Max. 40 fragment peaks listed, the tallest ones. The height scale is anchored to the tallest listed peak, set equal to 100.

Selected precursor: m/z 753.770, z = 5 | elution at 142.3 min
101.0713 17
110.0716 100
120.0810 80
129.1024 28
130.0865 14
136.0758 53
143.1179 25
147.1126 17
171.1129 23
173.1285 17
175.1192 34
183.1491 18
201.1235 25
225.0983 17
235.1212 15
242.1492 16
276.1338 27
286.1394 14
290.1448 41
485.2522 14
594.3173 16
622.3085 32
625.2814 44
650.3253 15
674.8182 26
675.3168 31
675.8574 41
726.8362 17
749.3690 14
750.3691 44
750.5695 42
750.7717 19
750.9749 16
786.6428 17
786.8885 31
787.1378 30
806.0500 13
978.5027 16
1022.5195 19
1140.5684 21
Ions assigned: y1 +R = 175.1192, y2 +N[+0.9840] = 290.1448, y9 = 1140.5684, y11++ +PL = 675.8574, y16++ = 978.5027, b2 +HS = 225.0983, b4 +LF = 485.2522, b5 +H = 622.3085, b11++ = 625.2814, b12++ +V = 674.8182, a5 = 594.3173, prec-NH3^5 = 750.3691, int(SL-CO) = 173.1285, int(SL) = 201.1235, int(HP) = 235.1212, int(FQ) = 276.1338, immonium Q = 101.0713, immonium H = 110.0716, immonium F = 120.0810, immonium Y = 136.0758, b12++ isotope = 675.3168, prec-NH3^5 isotope = 750.5695, prec-NH3^5 2nd isotope = 750.7717, prec-NH3^5 3rd isotope = 750.9749
What it could be:
1. HSLFHPEDTGQVFQVSHSFPHPLYDMSLLKN[+0.9840]R (90%)
Modified residues: deamidation on N31 | Formula: C171H250N46O49S | Calculated mass: 3763.8206 Da | Intensity explained: 72% | Cleavages seen: 10 of 31 | Taxon: Homo sapiens | Residues whose order the peaks leave open: H1-S2, L3-F4, P6-Q11, F13-S16, H17-H21, P22-L23, Y24-K30

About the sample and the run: The sample comes from Homo sapiens. Proteome characterization of gland-confined prostate tumours and adjacent non-malignant prostate tissue from formalin-fixed paraffin-embedded radical prostatectomy specimens. Each sample was quantified against a spiked-in Super-SILAC standard and fractionated by strong anion exchange; this part holds five samples of six fractions each. Digestion was done with trypsin. Fragment ions were generated by HCD.